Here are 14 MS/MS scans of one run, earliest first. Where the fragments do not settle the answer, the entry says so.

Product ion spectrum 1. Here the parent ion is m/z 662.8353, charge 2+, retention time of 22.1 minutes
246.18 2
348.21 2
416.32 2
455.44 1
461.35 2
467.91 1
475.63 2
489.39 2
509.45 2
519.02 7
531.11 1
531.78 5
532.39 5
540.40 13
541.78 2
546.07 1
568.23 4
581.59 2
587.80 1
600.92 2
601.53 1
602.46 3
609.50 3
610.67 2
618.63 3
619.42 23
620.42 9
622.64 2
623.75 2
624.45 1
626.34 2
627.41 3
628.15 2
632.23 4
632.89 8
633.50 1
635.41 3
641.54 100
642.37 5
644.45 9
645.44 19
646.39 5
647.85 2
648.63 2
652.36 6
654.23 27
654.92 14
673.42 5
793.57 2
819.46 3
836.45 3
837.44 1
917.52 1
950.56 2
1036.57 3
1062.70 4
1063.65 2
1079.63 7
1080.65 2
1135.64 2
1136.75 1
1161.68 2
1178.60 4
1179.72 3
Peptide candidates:
#1 (carb)-HAREDAINEVK, 85%
Matched peaks: 246.18 -> y2+ | 489.39 -> y4+ | 540.40 -> b9++ | 602.46 -> y5+ | 635.41 -> b5-NH3+ | 652.36 -> b5+ | 673.42 -> y6+ | 819.46 -> b7-NH3+ | 836.45 -> b7+ | 837.44 -> b7+ iso1 | 950.56 -> b8+ | 1079.63 -> b9+ | 1080.65 -> b9+ iso1 | 1178.60 -> b10+ | 1179.72 -> b10+ iso1

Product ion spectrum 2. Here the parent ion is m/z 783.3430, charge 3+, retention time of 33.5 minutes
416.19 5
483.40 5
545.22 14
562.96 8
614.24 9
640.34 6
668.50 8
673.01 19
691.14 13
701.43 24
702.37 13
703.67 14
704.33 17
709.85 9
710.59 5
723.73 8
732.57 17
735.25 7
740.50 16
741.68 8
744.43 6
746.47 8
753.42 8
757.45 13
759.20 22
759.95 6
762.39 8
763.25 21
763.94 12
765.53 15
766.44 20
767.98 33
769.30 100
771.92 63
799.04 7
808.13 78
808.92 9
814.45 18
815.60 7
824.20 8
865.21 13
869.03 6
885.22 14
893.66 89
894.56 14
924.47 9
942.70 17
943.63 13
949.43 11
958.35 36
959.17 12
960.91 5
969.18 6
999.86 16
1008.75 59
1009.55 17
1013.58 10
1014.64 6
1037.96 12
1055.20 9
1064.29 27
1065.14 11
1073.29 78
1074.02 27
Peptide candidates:
#1 (carb)-C(cam)ETEGNPHTHEAGALSMAHAGK, 75%
Matched peaks: 483.40 -> y5+ | 545.22 -> b4-H2O+ | 614.24 -> y6+ | 640.34 -> y13++ | 668.50 -> b11++ | 673.01 -> y20+++ | 691.14 -> y14++ | 701.43 -> y7+ | 702.37 -> y7+ iso1 | 732.57 -> b13++ | 767.98 -> b14++ | 799.04 -> y16-H2O++ | 808.13 -> y16++ | 814.45 -> y8+ | 815.60 -> y8+ iso1 | 865.21 -> y17++ | 893.66 -> y18++ | 924.47 -> y10-H2O+ or b17-H2O++ | 942.70 -> y10+ | 943.63 -> y10+ iso1 | 958.35 -> y19++ | 969.18 -> b18++ | 1008.75 -> y20++ | 1013.58 -> y11+ | 1014.64 -> y11+ iso1 | 1073.29 -> y21++ or b20++

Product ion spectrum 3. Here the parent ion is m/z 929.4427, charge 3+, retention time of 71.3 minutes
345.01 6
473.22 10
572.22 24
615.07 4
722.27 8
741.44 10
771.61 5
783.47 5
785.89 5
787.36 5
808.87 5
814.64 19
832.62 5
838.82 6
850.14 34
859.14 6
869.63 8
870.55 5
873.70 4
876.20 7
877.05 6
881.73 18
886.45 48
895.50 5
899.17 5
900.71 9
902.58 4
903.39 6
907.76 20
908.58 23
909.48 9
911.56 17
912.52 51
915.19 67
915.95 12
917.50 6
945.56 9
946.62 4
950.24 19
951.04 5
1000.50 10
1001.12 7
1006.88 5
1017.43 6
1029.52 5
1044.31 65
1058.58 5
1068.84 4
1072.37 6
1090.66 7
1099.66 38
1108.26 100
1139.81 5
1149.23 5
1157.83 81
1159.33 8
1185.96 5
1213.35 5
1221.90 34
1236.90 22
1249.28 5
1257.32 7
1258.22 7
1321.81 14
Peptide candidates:
#1 (carb)-TEAQVQSTAEAGQDVAKEEQAQEPAK, 85%
Matched peaks: 345.01 -> b3+ | 473.22 -> b4+ | 572.22 -> b5+ or y5+ | 615.07 -> y11++ | 722.27 -> y13++ | 785.89 -> y14++ | 787.36 -> b7+ | 814.64 -> y15++ | 850.14 -> y16++ | 881.73 -> y25+++ | 900.71 -> y8+ | 950.24 -> y18++ | 1000.50 -> y19++ | 1029.52 -> y9+ | 1044.31 -> y20++ | 1108.26 -> y21++ or b21++ | 1157.83 -> y22++ or y10+ | 1159.33 -> b11+ | 1221.90 -> y23++ | 1236.90 -> b23++ | 1257.32 -> y24++ | 1321.81 -> y25++

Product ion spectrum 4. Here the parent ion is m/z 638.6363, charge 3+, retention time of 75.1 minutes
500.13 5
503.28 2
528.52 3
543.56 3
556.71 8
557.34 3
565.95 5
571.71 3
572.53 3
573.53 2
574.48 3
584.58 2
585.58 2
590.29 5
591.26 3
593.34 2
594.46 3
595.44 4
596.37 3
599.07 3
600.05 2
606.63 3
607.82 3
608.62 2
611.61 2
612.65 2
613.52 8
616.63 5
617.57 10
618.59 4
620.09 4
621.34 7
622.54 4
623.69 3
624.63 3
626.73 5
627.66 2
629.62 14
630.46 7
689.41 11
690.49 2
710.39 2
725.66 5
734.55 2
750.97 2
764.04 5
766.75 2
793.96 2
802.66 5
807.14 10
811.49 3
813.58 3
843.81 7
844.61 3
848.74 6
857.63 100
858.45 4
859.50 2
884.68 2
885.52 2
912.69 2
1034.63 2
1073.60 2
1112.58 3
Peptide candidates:
#1 TVTYAHE(cam)PFTDFTEAK, 30%
#2 TVTYAH(cam)EPFTDFTEAK, 20%
#3 TVTYAHEPFTD(cam)FTEAK, 10%
The peaks do not settle the modification site.
Matched peaks for the first candidate: 595.44 -> y5+ | 710.39 -> y6+ | 807.14 -> y13++ | 811.49 -> y7+ | 857.63 -> y14++

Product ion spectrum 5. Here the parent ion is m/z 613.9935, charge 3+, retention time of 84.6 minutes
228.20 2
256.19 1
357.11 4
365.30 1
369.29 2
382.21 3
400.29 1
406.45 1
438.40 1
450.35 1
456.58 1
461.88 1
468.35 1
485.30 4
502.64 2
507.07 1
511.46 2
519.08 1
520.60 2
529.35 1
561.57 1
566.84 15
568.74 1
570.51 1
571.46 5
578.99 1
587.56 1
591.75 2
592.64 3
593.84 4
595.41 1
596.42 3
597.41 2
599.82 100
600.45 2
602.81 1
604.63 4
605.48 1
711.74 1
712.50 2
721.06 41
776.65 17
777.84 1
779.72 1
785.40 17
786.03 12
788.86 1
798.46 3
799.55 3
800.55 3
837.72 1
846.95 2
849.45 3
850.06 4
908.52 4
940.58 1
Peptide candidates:
#1 (carb)-VKEPLPEEYVYFRK, 80%
Matched peaks: 382.21 -> b3-H2O+ | 566.84 -> y13+++ | 596.42 -> y4-NH3+ | 712.50 -> y5+ | 721.06 -> y11++ | 776.65 -> y12-H2O++ | 785.40 -> y12++ | 849.45 -> y13++

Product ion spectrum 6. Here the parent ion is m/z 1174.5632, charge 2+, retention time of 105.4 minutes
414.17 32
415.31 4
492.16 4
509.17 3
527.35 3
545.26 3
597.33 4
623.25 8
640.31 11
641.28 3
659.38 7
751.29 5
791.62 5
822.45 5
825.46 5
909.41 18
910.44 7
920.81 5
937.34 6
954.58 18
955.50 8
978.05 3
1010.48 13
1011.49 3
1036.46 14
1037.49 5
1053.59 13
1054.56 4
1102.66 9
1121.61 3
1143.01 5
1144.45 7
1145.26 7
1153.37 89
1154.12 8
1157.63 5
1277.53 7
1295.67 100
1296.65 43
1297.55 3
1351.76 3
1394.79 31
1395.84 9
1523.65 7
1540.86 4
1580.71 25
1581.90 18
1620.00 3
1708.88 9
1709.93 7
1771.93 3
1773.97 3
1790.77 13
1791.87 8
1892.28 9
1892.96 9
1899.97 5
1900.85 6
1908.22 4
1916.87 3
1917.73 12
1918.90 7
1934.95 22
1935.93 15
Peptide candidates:
#1 (carb)-TSYNMKGEVPEDYYTIPLGK, 85%
Matched peaks: 414.17 -> y4+ | 415.31 -> y4+ iso1 | 492.16 -> b4-NH3+ | 509.17 -> b4+ | 527.35 -> y5+ | 623.25 -> b5-NH3+ | 640.31 -> b5+ | 641.28 -> b5+ iso1 | 751.29 -> b6-NH3+ | 791.62 -> y7+ | 825.46 -> b7+ | 920.81 -> y16++ | 937.34 -> b8-NH3+ | 954.58 -> y8+ or b8+ | 1036.46 -> b9-NH3+ | 1037.49 -> b9-NH3+ iso1 | 1053.59 -> b9+ | 1054.56 -> b9+ iso1 | 1102.66 -> y19++ | 1295.67 -> y11+ | 1296.65 -> y11+ iso1 | 1394.79 -> y12+ | 1395.84 -> y12+ iso1 | 1523.65 -> y13+ | 1540.86 -> b13-NH3+ | 1580.71 -> y14+ | 1581.90 -> y14+ iso1 | 1708.88 -> y15+ | 1709.93 -> y15+ iso1 | 1916.87 -> b16-H2O+ | 1917.73 -> b16-NH3+ | 1918.90 -> b16-NH3+ iso1 | 1934.95 -> b16+ | 1935.93 -> b16+ iso1

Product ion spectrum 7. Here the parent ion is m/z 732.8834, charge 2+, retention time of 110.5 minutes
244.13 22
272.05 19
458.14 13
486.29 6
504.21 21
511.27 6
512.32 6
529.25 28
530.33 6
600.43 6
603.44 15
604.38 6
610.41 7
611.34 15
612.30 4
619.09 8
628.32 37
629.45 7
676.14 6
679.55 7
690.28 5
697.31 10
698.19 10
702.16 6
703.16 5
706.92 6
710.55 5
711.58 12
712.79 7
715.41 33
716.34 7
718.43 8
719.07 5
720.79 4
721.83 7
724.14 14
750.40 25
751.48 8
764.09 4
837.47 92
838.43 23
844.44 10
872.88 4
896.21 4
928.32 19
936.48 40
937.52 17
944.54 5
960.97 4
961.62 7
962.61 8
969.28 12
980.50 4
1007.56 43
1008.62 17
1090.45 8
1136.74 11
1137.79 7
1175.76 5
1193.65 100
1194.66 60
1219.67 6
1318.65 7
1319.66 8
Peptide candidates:
#1 (cam)-TLGEAVSFVEEVK, 60%
Matched peaks: 244.13 -> a2+ | 272.05 -> b2+ | 458.14 -> b4+ | 486.29 -> y4-H2O+ | 504.21 -> y4+ | 511.27 -> b5-H2O+ | 529.25 -> b5+ | 530.33 -> b5+ iso1 | 600.43 -> a6+ | 603.44 -> y5+ | 604.38 -> y5+ iso1 | 610.41 -> b6-H2O+ | 611.34 -> b6-NH3+ | 612.30 -> b6-NH3+ iso1 | 628.32 -> b6+ | 629.45 -> b6+ iso1 | 697.31 -> b7-H2O+ | 715.41 -> b7+ | 716.34 -> b7+ iso1 | 724.14 -> parent-H2O++ | 750.40 -> y6+ | 751.48 -> y6+ iso1 | 837.47 -> y7+ | 838.43 -> y7+ iso1 | 844.44 -> b8-H2O+ | 936.48 -> y8+ | 937.52 -> y8+ iso1 | 961.62 -> b9+ | 1007.56 -> y9+ | 1008.62 -> y9+ iso1 | 1090.45 -> b10+ | 1136.74 -> y10+ | 1137.79 -> y10+ iso1 | 1193.65 -> y11+ | 1194.66 -> y11+ iso1 | 1219.67 -> b11+ | 1318.65 -> b12+ | 1319.66 -> b12+ iso1

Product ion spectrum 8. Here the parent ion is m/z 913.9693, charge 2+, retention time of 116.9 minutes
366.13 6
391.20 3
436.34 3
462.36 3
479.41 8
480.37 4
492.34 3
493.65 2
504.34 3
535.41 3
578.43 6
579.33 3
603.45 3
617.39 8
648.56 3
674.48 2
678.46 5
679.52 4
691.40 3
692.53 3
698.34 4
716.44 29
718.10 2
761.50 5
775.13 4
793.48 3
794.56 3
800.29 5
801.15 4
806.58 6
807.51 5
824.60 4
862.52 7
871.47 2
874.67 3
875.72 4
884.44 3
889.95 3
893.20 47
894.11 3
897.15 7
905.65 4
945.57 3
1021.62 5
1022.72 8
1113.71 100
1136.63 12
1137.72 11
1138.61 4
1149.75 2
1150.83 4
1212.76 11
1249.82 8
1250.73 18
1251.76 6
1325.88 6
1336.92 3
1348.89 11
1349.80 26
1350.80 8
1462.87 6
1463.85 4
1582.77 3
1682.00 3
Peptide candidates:
#1 (carb)-GQHIVLDVEDGEFVVK, 35%
Matched peaks: 462.36 -> b4-NH3+ | 479.41 -> b4+ | 492.34 -> y4+ | 578.43 -> b5+ | 603.45 -> y5-H2O+ | 674.48 -> b6-NH3+ | 678.46 -> y6+ | 691.40 -> b6+ | 793.48 -> y7+ | 806.58 -> b7+ | 1021.62 -> y9+ | 1136.63 -> y10+ | 1149.75 -> b10+ | 1249.82 -> y11+ | 1348.89 -> y12+

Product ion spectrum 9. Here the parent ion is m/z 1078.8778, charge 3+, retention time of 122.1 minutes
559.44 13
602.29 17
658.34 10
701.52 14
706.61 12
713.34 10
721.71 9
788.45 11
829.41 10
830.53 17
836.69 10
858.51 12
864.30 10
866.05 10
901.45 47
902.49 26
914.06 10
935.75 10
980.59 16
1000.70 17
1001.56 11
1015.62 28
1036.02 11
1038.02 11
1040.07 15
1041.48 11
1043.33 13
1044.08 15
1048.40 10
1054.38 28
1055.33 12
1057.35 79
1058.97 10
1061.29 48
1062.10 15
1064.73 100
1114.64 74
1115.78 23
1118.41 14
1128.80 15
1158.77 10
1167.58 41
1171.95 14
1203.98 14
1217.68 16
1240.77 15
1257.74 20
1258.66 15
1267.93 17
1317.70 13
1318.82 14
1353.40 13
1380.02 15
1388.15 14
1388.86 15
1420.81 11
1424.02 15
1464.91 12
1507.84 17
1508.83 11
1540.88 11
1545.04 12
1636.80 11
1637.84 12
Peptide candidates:
#1 IGDGQQRFIVGPC(cam)AVESYEQVAEVAAAAK(carb)K, 90%
Matched peaks: 602.29 -> y6+ | 701.52 -> y7+ | 830.53 -> y8+ | 901.45 -> y9+ | 980.59 -> b18-H2O++ | 1000.70 -> y10+ | 1001.56 -> y10+ iso1 | 1015.62 -> b9+ | 1054.38 -> b19++ | 1061.29 -> y20++ | 1114.64 -> b10+ | 1115.78 -> b10+ iso1 | 1118.41 -> b20++ | 1128.80 -> y11+ | 1167.58 -> b21++ or y22++ | 1257.74 -> y12+ | 1258.66 -> y12+ iso1 | 1267.93 -> b23++ | 1318.82 -> y24++ | 1388.15 -> b26++ | 1420.81 -> y13+ | 1424.02 -> b27++ | 1507.84 -> y14+ | 1508.83 -> y14+ iso1 | 1545.04 -> b29++ | 1636.80 -> y15+ | 1637.84 -> y15+ iso1

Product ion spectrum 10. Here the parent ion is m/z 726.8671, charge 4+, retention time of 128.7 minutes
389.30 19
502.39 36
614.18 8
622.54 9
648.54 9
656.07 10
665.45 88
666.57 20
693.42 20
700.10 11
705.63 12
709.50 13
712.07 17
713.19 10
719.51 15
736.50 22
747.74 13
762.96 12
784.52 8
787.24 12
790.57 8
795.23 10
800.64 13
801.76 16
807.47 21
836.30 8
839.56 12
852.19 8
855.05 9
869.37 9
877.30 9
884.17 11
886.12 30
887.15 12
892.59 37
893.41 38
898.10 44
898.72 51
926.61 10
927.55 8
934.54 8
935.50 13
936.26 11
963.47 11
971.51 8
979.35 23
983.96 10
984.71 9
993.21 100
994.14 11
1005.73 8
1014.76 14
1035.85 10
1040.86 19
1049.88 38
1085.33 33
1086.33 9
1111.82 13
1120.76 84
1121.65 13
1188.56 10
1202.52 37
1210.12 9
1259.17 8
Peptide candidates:
#1 VISWYDNESGYSNRVVDLAAYIAK(carb)K, 85%
Matched peaks: 389.30 -> y3+ | 502.39 -> y4+ | 665.45 -> y5+ | 666.57 -> y5+ iso1 | 736.50 -> y6+ | 790.57 -> y7-NH3+ | 807.47 -> y7+ | 886.12 -> b15++ | 926.61 -> b16-H2O++ | 935.50 -> b16++ | 983.96 -> b17-H2O++ | 993.21 -> b17++ | 1049.88 -> b18++ | 1085.33 -> b19++ | 1120.76 -> b20++ | 1202.52 -> b21++ | 1210.12 -> y21++

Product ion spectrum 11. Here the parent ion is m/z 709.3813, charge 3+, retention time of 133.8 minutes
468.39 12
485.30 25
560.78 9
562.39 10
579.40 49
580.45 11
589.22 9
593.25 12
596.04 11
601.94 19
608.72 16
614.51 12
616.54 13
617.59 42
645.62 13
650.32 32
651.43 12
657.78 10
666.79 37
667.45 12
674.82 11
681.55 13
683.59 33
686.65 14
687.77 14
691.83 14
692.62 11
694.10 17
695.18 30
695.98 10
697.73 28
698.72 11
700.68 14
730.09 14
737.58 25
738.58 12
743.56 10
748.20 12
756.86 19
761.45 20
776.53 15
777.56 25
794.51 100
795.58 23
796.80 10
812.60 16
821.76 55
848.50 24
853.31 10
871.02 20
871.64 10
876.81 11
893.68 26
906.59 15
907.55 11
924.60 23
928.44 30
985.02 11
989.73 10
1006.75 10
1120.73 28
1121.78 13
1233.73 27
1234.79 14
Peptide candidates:
#1 GTLNVEFYPVLVGSAFK(carb)NK, 90%
Matched peaks: 485.30 -> b5+ | 560.78 -> b10++ | 562.39 -> y4-NH3+ | 579.40 -> y4+ | 580.45 -> y4+ iso1 | 601.94 -> y11++ | 614.51 -> b6+ | 617.59 -> b11++ | 650.32 -> y5+ | 651.43 -> y5+ iso1 | 666.79 -> b12++ | 683.59 -> y12++ | 695.18 -> b13++ | 737.58 -> y6+ | 738.58 -> y6+ iso1 | 761.45 -> b7+ | 794.51 -> y7+ | 795.58 -> y7+ iso1 | 821.76 -> y14++ | 871.02 -> y15++ | 893.68 -> y8+ | 906.59 -> b8-H2O+ | 907.55 -> b8-H2O+ iso1 | 924.60 -> b8+ | 1006.75 -> y9+ | 1120.73 -> b10+ | 1121.78 -> b10+ iso1 | 1233.73 -> b11+ | 1234.79 -> b11+ iso1

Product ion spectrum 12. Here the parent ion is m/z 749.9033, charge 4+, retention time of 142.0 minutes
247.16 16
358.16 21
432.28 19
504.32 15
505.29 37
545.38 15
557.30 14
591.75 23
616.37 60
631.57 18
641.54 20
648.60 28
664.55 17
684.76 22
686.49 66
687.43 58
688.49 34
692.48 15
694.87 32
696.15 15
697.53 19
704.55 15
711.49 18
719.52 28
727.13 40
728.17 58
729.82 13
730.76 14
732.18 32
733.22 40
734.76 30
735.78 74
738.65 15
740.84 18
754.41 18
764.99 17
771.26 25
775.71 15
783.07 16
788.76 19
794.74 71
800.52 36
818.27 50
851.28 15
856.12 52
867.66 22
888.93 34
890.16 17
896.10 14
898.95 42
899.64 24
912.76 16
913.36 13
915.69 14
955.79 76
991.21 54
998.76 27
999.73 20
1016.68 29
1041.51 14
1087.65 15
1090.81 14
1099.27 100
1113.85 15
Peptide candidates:
#1 (carb)-TNRLIIIDEANPRC(cam)SIATDIAALVADK, 40%
#2 (carb)-TNRLIIIDEANPRC(cam)SIATDIAAIVADK, 40%
These differ only by I and L, which have the same mass.
Matched peaks for the first candidate: 432.28 -> y4+ | 545.38 -> y5+ | 616.37 -> y6+ | 641.54 -> b5+ | 694.87 -> b18+++ | 697.53 -> b12++ | 733.22 -> b19+++ | 754.41 -> b6+ | 775.71 -> b13++ | 794.74 -> b21+++ | 800.52 -> y8+ | 818.27 -> b22+++ | 851.28 -> y16++ | 867.66 -> b7+ | 888.93 -> b24+++ | 898.95 -> b15++ | 912.76 -> b25+++ | 915.69 -> y9+ | 955.79 -> b16++ | 991.21 -> b17++ | 1016.68 -> y10+ | 1041.51 -> b18++ | 1087.65 -> y11+ | 1099.27 -> b19++

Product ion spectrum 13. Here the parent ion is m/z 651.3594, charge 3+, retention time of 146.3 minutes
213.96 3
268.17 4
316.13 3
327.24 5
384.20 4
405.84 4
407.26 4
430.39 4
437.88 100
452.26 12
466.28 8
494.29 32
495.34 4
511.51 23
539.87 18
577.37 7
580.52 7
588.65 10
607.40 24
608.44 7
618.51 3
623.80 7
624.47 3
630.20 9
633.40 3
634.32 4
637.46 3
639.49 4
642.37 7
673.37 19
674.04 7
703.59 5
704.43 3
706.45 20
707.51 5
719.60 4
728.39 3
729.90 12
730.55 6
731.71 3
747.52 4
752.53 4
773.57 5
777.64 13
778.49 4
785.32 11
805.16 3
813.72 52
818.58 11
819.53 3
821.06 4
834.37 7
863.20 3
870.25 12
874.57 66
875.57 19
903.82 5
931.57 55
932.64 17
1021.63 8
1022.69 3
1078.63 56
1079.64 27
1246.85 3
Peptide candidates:
#1 (carb)-GIIGYRDIFPAVLSLM(ox)K, 85%
Matched peaks: 327.24 -> b3+ | 384.20 -> b4+ | 407.26 -> y3+ | 437.88 -> y8++ | 466.28 -> b8++ | 494.29 -> y4+ | 495.34 -> y4+ iso1 | 511.51 -> y9++ | 539.87 -> b9++ | 588.65 -> b10++ | 607.40 -> y5+ | 608.44 -> y5+ iso1 | 623.80 -> b11++ | 673.37 -> b12++ | 706.45 -> y6+ | 707.51 -> y6+ iso1 | 729.90 -> b13++ | 773.57 -> b14++ | 777.64 -> y7+ | 778.49 -> y7+ iso1 | 785.32 -> y13++ | 813.72 -> y14++ | 818.58 -> b7+ | 819.53 -> b7+ iso1 | 821.06 -> b15-H2O++ | 870.25 -> y15++ | 874.57 -> y8+ | 875.57 -> y8+ iso1 | 931.57 -> b8+ | 932.64 -> b8+ iso1 | 1021.63 -> y9+ | 1022.69 -> y9+ iso1 | 1078.63 -> b9+ | 1079.64 -> b9+ iso1 | 1246.85 -> b11+

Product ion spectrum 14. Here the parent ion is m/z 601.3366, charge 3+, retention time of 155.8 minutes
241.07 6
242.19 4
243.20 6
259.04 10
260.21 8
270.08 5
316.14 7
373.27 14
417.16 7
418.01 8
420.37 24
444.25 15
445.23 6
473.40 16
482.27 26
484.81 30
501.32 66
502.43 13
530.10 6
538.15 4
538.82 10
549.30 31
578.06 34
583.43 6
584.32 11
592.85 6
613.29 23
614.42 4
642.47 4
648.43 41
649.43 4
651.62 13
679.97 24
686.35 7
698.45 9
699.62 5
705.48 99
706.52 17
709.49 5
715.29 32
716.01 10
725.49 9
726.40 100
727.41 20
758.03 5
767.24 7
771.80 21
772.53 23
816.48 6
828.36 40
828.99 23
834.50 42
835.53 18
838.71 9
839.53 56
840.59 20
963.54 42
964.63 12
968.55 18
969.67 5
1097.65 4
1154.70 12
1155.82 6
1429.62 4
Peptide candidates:
#1 (cam)-IVLDDLIEEGFGALIK, 55%
Matched peaks: 243.20 -> y2-NH3+ | 270.08 -> b2+ | 373.27 -> y3+ | 418.01 -> y8++ | 420.37 -> b7++ | 444.25 -> y4+ | 445.23 -> y4+ iso1 | 473.40 -> y9-H2O++ | 482.27 -> y9++ | 484.81 -> b8++ | 501.32 -> y5+ | 502.43 -> y5+ iso1 | 538.82 -> y10++ | 549.30 -> b9++ | 578.06 -> b10++ | 613.29 -> b5+ | 614.42 -> b5+ iso1 | 642.47 -> b11-H2O++ | 648.43 -> y6+ | 649.43 -> y6+ iso1 | 651.62 -> b11++ | 679.97 -> b12++ | 698.45 -> a6+ | 705.48 -> y7+ | 706.52 -> y7+ iso1 | 715.29 -> b13++ | 726.40 -> b6+ | 727.41 -> b6+ iso1 | 758.03 -> y14-H2O++ | 771.80 -> b14++ | 828.36 -> b15++ | 834.50 -> y8+ | 835.53 -> y8+ iso1 | 839.53 -> b7+ | 840.59 -> b7+ iso1 | 963.54 -> y9+ | 964.63 -> y9+ iso1 | 968.55 -> b8+ | 969.67 -> b8+ iso1 | 1097.65 -> b9+ | 1154.70 -> b10+ | 1155.82 -> b10+ iso1 | 1429.62 -> b13+

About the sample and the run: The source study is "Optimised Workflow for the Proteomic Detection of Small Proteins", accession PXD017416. organism=Bacillus subtilis subsp. subtilis str. 168. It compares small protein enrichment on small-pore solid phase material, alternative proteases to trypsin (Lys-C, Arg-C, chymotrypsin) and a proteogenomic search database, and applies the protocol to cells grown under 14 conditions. Conditions of this sample: strain: 168 trp+; material: cells; extract: Lys-C digest; method: LTQ Orbitrap Elite, CID. Digestion was done with trypsin. Fragmentation technique: CID. Expect fragment mass errors of up to 0.5 m/z.